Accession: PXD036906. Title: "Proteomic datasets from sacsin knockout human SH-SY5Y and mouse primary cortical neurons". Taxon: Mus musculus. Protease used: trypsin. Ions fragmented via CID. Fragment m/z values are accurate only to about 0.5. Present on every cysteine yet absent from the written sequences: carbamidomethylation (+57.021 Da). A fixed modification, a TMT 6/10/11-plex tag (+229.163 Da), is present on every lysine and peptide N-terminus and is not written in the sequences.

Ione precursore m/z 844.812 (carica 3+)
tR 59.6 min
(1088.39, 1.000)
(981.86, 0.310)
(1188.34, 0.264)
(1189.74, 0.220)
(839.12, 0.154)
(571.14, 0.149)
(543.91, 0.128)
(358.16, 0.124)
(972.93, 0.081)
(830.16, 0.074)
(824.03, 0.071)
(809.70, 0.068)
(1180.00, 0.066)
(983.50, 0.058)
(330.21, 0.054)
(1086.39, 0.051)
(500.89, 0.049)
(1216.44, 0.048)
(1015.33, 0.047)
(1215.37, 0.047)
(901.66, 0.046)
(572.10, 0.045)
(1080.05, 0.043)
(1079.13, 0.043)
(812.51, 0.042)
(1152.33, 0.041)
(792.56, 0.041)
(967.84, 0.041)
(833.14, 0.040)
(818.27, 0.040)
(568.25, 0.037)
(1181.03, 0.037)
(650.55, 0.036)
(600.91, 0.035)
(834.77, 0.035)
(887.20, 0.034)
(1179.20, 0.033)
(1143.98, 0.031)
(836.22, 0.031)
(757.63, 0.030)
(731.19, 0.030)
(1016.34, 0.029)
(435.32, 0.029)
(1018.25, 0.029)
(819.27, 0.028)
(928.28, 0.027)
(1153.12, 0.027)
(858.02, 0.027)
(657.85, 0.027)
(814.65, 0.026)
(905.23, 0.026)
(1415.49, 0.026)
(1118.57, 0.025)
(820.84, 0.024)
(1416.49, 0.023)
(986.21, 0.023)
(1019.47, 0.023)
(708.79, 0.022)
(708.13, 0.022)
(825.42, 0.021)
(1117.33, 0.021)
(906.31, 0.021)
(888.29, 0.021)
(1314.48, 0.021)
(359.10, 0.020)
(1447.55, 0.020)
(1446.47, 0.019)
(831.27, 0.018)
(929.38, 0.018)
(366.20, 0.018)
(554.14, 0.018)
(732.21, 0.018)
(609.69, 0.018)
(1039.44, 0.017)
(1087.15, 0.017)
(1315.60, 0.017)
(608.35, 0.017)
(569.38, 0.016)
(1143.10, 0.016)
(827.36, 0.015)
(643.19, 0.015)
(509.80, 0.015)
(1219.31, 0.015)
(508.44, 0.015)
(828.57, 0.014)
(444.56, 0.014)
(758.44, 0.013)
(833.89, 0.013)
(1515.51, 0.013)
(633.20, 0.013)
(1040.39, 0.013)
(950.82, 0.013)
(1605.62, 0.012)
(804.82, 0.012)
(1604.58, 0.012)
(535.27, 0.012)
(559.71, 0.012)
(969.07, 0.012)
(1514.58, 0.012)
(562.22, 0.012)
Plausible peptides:
1. QPLYSSIVTVEASKPNGQR (firm)
Mods: only the fixed ones | Chemical formula: C106[13C]8H188N28[15N]2O34 | Calculated mass: 2531.4113 Da | Bond coverage: 13 of 18 | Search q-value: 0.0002 | Protein: Protocadherin 7 (Pcdh7, A0A0A6YY83) | Protein positions: 945-963 | Protein's organism: Mus musculus | Observed mass: 2531.414 Da | Order not fixed by the main ion series: P2-L3, P15-R19
Identified fragments: b1 (358.16), b1 isotope (359.10), y8++ (543.91), b3 (568.25), b3 isotope (569.38), y5 (571.14), y5 isotope (572.10), y10++ (657.85), y11++ (708.13), b4 (731.19), b4 isotope (732.21), b5 (818.27), y14++ (858.02), b6-H2O (887.20), b6 (905.23), y6 (928.28), y6 isotope (929.38), b14-NH3++ or b14-H2O++ (972.93), b14++ (981.86), y7 (1015.33), y7 isotope (1016.34), b7 (1018.25), y8 (1086.39), y18++ (1088.39), b8 (1117.33), y9 (1215.37), y10 (1314.48), y10 isotope (1315.60), y11 (1415.49), y11 isotope (1416.49)